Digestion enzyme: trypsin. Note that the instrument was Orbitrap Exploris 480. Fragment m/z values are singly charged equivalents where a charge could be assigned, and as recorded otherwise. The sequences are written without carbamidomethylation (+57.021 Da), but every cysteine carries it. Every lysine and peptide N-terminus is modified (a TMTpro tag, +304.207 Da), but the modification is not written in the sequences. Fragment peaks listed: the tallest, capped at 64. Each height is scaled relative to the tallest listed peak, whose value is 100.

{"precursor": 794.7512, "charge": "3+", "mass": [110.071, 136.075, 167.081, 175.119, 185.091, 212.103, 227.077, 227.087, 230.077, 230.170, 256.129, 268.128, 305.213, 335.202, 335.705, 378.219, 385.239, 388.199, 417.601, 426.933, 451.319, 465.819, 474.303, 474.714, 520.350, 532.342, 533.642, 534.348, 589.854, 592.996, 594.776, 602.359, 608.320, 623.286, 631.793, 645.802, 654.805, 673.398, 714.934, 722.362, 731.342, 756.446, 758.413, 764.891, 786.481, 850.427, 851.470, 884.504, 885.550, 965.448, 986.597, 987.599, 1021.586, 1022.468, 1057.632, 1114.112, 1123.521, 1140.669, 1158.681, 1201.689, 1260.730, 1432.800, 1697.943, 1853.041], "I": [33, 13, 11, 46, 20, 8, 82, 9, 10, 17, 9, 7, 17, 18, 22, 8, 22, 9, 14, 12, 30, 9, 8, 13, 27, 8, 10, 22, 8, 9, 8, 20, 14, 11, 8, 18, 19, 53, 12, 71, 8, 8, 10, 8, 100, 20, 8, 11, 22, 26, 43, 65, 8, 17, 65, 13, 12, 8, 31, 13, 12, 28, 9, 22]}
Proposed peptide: TSDNAGDGTTTATVLAQSIVR 99%
PTMs: only the fixed ones
Chemical formula: C92[13C]7H169N27[15N]2O38
Precursor error: -1.7 ppm
Share of listed intensity explained: 44%
Bonds covered: 15 of 20
Neutral mass: 2381.232 Da
Stretches of unproven order: T1-D3, A5-G6, S18-V20
Marked peaks: y7 (786.481) | b4 (722.362) | y10 (1057.632) | y6 (673.398) | y1 (175.119) | y9 (986.597) | y11 (1158.681) | b7 (965.448) | y8 (885.550) | y5 (602.359) | b6 (850.427) | whole tag (305.213) | b8 (1022.468) | b3 (608.320) | b9 (1123.521) | internal-DN (230.077) | y4 (474.303) | y11-H2O (1140.669)